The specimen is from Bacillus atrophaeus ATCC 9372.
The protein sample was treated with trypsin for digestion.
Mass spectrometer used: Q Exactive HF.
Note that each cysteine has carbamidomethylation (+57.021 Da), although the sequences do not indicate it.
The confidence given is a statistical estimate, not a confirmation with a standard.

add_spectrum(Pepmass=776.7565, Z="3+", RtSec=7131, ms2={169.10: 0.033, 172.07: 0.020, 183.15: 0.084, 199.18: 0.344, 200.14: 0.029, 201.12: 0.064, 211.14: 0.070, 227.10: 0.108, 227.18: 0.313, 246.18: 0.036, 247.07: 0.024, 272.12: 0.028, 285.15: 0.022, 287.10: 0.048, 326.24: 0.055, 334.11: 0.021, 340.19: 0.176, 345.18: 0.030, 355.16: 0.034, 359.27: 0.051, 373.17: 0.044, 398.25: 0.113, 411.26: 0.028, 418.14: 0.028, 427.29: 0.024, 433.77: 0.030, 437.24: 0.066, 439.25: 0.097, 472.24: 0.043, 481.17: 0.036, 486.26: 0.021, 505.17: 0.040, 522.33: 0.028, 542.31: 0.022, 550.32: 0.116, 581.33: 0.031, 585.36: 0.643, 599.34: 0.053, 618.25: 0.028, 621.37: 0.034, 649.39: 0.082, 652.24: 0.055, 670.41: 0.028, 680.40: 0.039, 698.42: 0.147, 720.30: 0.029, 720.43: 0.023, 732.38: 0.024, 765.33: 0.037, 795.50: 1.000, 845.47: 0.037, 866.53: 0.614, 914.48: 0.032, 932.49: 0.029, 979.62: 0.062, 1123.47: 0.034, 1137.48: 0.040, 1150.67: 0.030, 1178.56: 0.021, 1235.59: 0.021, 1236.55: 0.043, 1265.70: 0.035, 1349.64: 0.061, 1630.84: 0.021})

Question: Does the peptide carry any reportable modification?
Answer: Negative.

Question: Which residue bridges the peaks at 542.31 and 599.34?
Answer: The gap equals 57.03 and corresponds to glycine (G), which has a residue mass of 57.02.

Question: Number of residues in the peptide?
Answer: Residue count: 22.

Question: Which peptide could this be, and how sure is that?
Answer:
1. LIVTDGVFSMDGNIAPLPEIVK	99%

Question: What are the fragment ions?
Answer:
y7 795.50
y5 585.36
y8 866.53
a2 199.18
b2 227.18
int. LPE 340.19
int. PLPEI 550.32
y7++ 398.25
int. PE 227.10
int. PEIV 439.25
int. PL-CO 183.15
int. PLPEIV 649.39
int. PL 211.14
int. PLPE 437.24
int. VT 201.12
y9 979.62
b13 1349.64
b3 326.24
b6 599.34
y3 359.27
int. DGN 287.10
int. VTDG 373.17
b7-H2O 680.40
b8 845.47
int. FSMD 481.17
y2 246.18
y12 1265.70
int. AP 169.10
b6-H2O 581.33
y11 1150.67
y8++ 433.77
int. DGV 272.12
int. MDGN 418.14
int. MD 247.07
b4 427.29
b5 542.31
int. GNI 285.15
int. SMD 334.11
b12 1235.59
int. GN 172.07

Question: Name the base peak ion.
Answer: The signal at m/z 795.50 is annotated y7: the last 7 residues (PLPEIVK), charge 1+.

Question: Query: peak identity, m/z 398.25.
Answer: That's y7++ at m/z 398.25, in other words the last 7 residues (PLPEIVK), charge 2+.